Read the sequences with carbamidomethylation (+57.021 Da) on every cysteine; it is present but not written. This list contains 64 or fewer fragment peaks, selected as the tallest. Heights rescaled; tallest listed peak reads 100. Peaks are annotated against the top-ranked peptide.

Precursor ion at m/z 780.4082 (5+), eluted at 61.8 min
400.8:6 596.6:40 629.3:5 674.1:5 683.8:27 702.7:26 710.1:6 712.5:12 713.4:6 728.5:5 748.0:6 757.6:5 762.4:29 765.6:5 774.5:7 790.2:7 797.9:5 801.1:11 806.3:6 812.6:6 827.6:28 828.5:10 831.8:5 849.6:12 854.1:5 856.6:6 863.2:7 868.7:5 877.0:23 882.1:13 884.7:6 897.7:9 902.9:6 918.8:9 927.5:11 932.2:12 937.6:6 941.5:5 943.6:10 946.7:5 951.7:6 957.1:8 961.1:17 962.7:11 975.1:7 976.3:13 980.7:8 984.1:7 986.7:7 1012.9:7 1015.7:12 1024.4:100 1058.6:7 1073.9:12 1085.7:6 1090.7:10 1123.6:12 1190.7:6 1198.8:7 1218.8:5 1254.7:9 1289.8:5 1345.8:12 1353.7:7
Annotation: no ion series assigned
Candidate: unidentified
Neutral mass: 3897.005 Da

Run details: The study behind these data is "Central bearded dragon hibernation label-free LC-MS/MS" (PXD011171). Sample source (organism): Pogona vitticeps. Cleavage enzyme: trypsin. Measured on Orbitrap Fusion Lumos. Fragment m/z values are accurate only to about 0.5.